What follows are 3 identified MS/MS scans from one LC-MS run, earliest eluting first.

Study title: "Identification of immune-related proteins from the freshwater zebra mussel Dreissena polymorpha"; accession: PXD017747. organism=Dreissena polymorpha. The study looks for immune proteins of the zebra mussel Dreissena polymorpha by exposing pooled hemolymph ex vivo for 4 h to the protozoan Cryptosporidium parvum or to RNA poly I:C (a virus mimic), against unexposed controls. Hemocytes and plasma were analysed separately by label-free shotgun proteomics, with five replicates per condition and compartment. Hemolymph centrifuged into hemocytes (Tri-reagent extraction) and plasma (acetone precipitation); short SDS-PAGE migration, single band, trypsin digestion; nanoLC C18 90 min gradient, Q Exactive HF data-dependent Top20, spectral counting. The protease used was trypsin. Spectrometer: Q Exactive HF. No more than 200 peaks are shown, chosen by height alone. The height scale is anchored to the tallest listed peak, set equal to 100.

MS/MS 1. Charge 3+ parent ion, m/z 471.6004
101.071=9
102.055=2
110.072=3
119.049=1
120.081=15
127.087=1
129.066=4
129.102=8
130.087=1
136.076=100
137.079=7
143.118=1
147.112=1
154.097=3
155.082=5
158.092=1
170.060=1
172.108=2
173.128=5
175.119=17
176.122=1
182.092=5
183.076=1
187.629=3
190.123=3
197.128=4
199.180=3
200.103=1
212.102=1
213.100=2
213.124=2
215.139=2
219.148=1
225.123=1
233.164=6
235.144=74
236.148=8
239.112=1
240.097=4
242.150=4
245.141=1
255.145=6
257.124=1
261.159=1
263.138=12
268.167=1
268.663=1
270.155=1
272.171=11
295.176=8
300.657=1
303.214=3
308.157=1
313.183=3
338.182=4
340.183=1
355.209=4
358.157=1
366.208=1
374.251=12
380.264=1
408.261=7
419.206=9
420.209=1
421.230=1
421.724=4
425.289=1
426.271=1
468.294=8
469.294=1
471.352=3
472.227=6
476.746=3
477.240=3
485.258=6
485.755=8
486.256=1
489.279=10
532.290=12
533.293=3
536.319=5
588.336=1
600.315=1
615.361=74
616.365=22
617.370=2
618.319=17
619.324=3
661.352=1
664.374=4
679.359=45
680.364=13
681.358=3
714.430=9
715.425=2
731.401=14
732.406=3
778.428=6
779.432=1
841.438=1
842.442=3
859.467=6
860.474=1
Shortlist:
  QALLQQLEDAKR (prob. 99%)
PTMs: none; Monoisotopic mass: 1411.7783 Da; Residues whose order the peaks leave open: Q1-A2
Assignments: 175.119 = y1; 618.319 = y5; 731.401 = y6; 374.251 = y3; 489.279 = y4; 101.071 = a1; 485.755 = y8-NH3^2+; 295.176 = b3-H2O; 408.261 = b4-H2O; 485.258 = y8-H2O^2+; 859.467 = y7; 536.319 = b5-H2O; 182.092 = b2-H2O; 421.724 = y7-NH3^2+; 664.374 = b6-H2O; 313.183 = b3; 619.324 = y5 iso1; 842.442 = y7-NH3; 303.214 = y2; 732.406 = y6 iso1; 187.629 = y3^2+; 172.108 = a2; 102.055 = imm(E); 600.315 = y5-H2O; 245.141 = y4^2+; 300.657 = y5-H2O^2+; 183.076 = b2-NH3; 421.230 = y7-H2O^2+; 366.208 = y6^2+; 200.103 = b2; 860.474 = y7 iso1; 486.256 = y8-NH3^2+ iso1; 426.271 = b4; 158.092 = y1-NH3; 176.122 = y1 iso1

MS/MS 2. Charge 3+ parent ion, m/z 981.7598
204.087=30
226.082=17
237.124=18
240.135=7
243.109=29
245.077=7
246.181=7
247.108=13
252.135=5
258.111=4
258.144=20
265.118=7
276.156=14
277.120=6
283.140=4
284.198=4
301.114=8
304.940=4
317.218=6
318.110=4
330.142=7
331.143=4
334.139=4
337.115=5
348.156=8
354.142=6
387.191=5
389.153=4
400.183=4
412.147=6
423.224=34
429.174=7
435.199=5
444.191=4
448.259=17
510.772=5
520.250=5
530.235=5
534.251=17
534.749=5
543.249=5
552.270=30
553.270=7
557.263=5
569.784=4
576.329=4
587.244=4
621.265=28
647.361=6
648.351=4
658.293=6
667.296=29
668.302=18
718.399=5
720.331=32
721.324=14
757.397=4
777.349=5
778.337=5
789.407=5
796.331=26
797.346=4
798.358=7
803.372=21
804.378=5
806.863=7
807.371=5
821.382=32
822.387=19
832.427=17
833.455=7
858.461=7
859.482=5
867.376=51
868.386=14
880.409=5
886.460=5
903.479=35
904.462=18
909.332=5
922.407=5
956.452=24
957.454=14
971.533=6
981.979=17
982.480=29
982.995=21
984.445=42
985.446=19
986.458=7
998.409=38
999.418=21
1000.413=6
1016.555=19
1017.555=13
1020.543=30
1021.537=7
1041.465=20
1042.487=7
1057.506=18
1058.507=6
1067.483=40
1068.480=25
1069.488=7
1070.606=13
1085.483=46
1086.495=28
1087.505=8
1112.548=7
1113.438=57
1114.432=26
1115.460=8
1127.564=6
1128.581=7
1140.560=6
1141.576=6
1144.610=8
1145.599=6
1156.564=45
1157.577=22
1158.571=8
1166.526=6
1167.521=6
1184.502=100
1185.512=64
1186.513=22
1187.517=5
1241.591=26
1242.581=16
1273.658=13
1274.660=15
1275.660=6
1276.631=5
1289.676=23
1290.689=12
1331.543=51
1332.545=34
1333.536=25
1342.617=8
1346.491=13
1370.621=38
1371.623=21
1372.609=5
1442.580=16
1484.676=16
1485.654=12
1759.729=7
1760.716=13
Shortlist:
  YDRGEVTYTVGENQFADMAEDEFEK (prob. 99%)
PTMs: none; Monoisotopic mass: 2942.2552 Da; Residues whose order the peaks leave open: Y1-R3, G4-E5, E24-K25
Assignments: 1184.502 = y10; 1185.512 = y10 iso1; 1113.438 = y9; 1331.543 = y11; 867.376 = y7; 1085.483 = b9; 984.445 = b8; 1067.483 = b9-H2O; 998.409 = y8; 1370.621 = b12; 1332.545 = y11 iso1; 423.224 = y3; 821.382 = b7; 720.331 = b6; 552.270 = y4; 243.109 = int(NQ); 667.296 = y5; 1086.495 = b9 iso1; 621.265 = b5; 796.331 = y6; 1114.432 = y9 iso1; 1241.591 = b11; 1068.480 = b9-H2O iso1; 956.452 = a8; 1186.513 = y10 iso2; 803.372 = b7-H2O; 1371.623 = b12 iso1; 999.418 = y8 iso1; 258.144 = y2-H2O; 985.446 = b8 iso1; 822.387 = b7 iso1; 668.302 = y5 iso1; 237.124 = int(TY-CO); 534.251 = y4-H2O; 1442.580 = y12-NH3; 1484.676 = b13; 868.386 = y7 iso1; 276.156 = y2; 957.454 = a8 iso1; 247.108 = int(TY-H2O); 1087.505 = b9 iso2; 301.114 = int(GEN); 1069.488 = b9-H2O iso2; 1759.729 = y15; 986.458 = b8 iso2; 553.270 = y4 iso1; 429.174 = int(GENQ); 265.118 = int(TY); 245.077 = int(ED); 806.863 = b14^2+; 798.358 = b14-NH3^2+; 1000.413 = y8 iso2; 1167.521 = b10-NH3; 277.120 = int(EF); 1166.526 = b10-H2O; 778.337 = y6-H2O; 435.199 = b3; 543.249 = b9^2+; 880.409 = b15^2+; 1187.517 = y10 iso3; 387.191 = int(GEVT); 804.378 = b7-H2O iso1; 807.371 = b14^2+ iso1; 318.110 = int(ADM); 389.153 = int(ADMA); 334.139 = int(FAD); 400.183 = int(VGEN)

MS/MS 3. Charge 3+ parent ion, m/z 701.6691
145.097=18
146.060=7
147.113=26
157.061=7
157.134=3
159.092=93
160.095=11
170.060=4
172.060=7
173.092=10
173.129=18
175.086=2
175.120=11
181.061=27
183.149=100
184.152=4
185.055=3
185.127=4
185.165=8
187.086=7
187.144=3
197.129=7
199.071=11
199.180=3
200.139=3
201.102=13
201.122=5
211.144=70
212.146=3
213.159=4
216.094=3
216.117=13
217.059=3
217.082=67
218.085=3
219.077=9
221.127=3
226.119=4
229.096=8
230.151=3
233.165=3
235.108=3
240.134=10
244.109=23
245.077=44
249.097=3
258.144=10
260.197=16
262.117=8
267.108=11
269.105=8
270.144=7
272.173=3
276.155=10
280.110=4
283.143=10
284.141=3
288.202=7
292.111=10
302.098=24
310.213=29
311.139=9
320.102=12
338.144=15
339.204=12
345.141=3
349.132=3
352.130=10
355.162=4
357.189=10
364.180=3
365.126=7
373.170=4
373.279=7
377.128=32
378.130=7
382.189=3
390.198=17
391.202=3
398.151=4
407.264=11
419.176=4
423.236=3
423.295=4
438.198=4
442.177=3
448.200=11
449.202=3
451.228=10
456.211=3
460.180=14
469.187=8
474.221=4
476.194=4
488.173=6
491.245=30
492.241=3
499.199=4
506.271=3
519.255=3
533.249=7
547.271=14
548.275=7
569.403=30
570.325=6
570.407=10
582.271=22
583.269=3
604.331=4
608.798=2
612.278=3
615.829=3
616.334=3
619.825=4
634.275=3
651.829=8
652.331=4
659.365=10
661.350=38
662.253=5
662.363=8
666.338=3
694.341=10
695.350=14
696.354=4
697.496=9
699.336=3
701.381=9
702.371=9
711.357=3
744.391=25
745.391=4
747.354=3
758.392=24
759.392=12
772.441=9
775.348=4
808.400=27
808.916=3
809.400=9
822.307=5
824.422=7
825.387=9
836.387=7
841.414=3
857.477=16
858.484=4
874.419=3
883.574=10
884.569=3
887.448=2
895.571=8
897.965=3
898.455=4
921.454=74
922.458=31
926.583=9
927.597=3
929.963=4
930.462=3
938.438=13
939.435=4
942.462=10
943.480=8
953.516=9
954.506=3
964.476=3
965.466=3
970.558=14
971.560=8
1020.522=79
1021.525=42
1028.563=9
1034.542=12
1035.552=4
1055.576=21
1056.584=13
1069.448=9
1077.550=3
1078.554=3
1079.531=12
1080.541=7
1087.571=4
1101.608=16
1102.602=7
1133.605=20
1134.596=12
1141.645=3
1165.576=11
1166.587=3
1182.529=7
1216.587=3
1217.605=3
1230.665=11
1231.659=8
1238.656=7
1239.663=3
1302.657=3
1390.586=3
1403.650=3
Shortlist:
  DEGWLAEHMLIM[Oxidation]GLTNEK (prob. 99%)
PTMs: oxidation on M12; Monoisotopic mass: 2101.9813 Da; Protein: phosphoenolpyruvate carboxykinase (GTP) (DPMN_174514, A0A9D4E6I1); Protein positions: 277-294; Organism: Dreissena polymorpha; Residues whose order the peaks leave open: D1-E2, L5-E7, H8-M9, I11-M12
Assignments: 159.092 = imm(W); 217.082 = a2; 245.077 = b2; 661.350 = y6; 491.245 = y4; 147.113 = y1; 744.391 = y7-CH4SO; 302.098 = b3; 390.198 = y3; 857.477 = y8-CH4SO; 338.144 = int(AEH); 460.180 = a4; 970.558 = y9-CH4SO; 1034.542 = y9; 160.095 = imm(W) iso1; 451.228 = int(LAEH); 258.144 = y2-H2O; 276.155 = y2; 357.189 = int(GWL); 1069.448 = b9; 971.560 = y9-CH4SO iso1; 651.829 = y11^2+; 469.187 = int(AEHM); 187.086 = y3-NH3^2+; 1238.656 = y11-CH4SO; 1182.529 = b10; 488.173 = b4; 745.391 = y7-CH4SO iso1; 652.331 = y11^2+ iso1; 398.151 = int(EHM); 1035.552 = y9 iso1; 373.170 = y3-NH3; 474.221 = y4-NH3; 604.331 = y5; 929.963 = y16^2+; 858.484 = y8-CH4SO iso1; 1239.663 = y11-CH4SO iso1; 1302.657 = y11; 897.965 = y16-CH4SO^2+; 930.462 = y16^2+ iso1; 345.141 = int(TNE); 391.202 = y3 iso1; 218.085 = a2 iso1; 382.189 = int(HML)
Looks chimeric with: TAPIVYGMYFLK, 2+, precursor 701.88. Ions: 173.092 = b2; 260.197 = y2; 270.144 = b3; 407.264 = y3; 570.325 = y4; 758.392 = y6; 921.454 = y7; 1020.522 = y8; 1133.605 = y9; 1230.665 = y10